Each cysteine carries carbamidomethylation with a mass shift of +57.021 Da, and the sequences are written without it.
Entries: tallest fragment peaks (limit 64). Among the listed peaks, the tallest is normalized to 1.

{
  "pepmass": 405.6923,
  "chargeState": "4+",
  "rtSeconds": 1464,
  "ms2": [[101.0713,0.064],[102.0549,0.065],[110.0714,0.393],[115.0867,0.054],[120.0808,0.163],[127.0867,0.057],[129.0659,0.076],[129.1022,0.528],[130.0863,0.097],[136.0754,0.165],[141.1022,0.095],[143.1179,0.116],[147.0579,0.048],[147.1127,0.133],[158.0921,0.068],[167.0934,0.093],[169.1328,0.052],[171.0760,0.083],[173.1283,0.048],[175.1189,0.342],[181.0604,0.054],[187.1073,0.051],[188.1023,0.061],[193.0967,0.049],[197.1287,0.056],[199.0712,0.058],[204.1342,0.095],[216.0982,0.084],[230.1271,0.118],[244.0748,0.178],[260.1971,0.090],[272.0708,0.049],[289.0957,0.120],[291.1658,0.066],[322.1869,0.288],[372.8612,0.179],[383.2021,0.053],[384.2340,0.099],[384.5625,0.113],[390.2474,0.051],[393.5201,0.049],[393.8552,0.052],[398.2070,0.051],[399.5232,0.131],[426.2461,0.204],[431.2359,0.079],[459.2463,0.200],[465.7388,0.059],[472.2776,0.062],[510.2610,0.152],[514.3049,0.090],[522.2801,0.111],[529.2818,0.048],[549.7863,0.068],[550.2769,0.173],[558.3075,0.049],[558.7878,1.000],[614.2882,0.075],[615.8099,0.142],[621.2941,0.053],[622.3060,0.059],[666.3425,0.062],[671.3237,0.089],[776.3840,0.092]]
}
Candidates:
1. (carb)-MNTNPSRGPYHFR (medium, 70%)
Observed mass: 1618.740 Da
Interpreted peaks:
ion	m/z
imm(H)	110.0714
imm(F)	120.0808
imm(Y)	136.0754
a1	147.0579
y1-17	158.0921
y1	175.1189
int. NT-28	188.1023
int. NT	216.0982
y3^2	230.1271
b2-17	272.0708
b2	289.0957
y2	322.1869
y9^3	372.8612
y3	459.2463
y8^2	510.2610
y9-18^2	549.7863
y9-17^2	550.2769
y9^2	558.7878
y10^2	615.8099
y4	622.3060
y6	776.3840

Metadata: The material is from Equus caballus. Experimental condition: material: embryo (conceptus). The protease used was trypsin. Fragmentation was carried out by HCD, with Q Exactive HF as the instrument.